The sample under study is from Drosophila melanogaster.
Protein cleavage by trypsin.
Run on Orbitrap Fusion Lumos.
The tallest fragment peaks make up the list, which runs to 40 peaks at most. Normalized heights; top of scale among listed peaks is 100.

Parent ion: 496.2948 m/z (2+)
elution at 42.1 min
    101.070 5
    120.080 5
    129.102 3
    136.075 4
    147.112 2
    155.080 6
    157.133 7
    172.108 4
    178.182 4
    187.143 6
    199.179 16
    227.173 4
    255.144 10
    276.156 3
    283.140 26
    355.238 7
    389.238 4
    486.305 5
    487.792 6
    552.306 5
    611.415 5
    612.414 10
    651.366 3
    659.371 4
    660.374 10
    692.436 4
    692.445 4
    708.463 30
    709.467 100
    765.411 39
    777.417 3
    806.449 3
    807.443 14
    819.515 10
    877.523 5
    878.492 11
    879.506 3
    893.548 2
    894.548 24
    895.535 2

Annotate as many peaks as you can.
y1 +K (147.112) | y2 +E (276.156) | y3 +I (389.238) | y4 +Y (552.306) | y5 +V (651.366) | y6 +N (765.411) | y7 +L (878.492) | b2 +LL (227.173) | y1-H2O (129.102) | a2 (199.179) | imm(Y) (136.075)

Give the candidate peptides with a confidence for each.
{"LLNVYIEK": "99%"}

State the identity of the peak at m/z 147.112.
The peak at m/z 147.112 belongs to y1, i.e. the last residue (K), charge 1+.

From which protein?
CLIP-associating protein (chb, Q9NBD7), residues 1463 to 1470.

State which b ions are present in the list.
b2.